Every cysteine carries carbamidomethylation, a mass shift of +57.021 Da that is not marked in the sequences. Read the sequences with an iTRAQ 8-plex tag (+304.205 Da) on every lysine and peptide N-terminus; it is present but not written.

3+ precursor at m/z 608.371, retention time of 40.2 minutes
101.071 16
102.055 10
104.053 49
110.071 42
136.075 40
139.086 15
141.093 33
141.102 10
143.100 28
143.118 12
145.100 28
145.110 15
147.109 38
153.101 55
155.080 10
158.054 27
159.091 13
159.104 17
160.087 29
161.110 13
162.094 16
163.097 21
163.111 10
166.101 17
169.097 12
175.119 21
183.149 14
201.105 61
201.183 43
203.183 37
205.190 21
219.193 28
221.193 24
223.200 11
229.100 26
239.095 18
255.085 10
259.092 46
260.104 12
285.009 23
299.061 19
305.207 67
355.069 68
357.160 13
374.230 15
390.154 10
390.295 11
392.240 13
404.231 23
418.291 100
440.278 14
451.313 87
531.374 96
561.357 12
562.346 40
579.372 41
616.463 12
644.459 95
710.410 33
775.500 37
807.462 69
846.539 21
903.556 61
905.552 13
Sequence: ILIMAGIPMQK
How sure: confident
Intensity explained: 45%
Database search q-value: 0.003
From protein: Pyruvate kinase (MAE_55440, B0JGV0)
Protein positions: 450-460
Fragment assignments: 101.071 (immonium Q), 104.053 (immonium M), 260.104 (internal MAG), 305.207 (whole tag), 390.295 (a1), 404.231 (y4 2+), 418.291 (b1), 451.313 (y1), 531.374 (b2), 561.357 (y2-H2O), 562.346 (y2-NH3), 579.372 (y2), 616.463 (a3), 644.459 (b3), 710.410 (y3), 775.500 (b4), 807.462 (y4), 846.539 (b5), 903.556 (b6)

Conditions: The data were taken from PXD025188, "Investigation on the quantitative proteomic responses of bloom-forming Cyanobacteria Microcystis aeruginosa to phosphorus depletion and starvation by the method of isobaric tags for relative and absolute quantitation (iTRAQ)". The sample was sourced from Microcystis aeruginosa. Sample conditions: strain: FACHB-905; material: cells; medium: BG-11 with varied phosphorus; time: 7 days; mixed conditions: phosphorus 5.4 mg/L (2 replicates), 0.054 mg/L (3 replicates), 0 mg/L (3 replicates); fraction: SCX fraction 9. The sample was digested using trypsin. How were the spectra acquired? On Q Exactive HF, using HCD.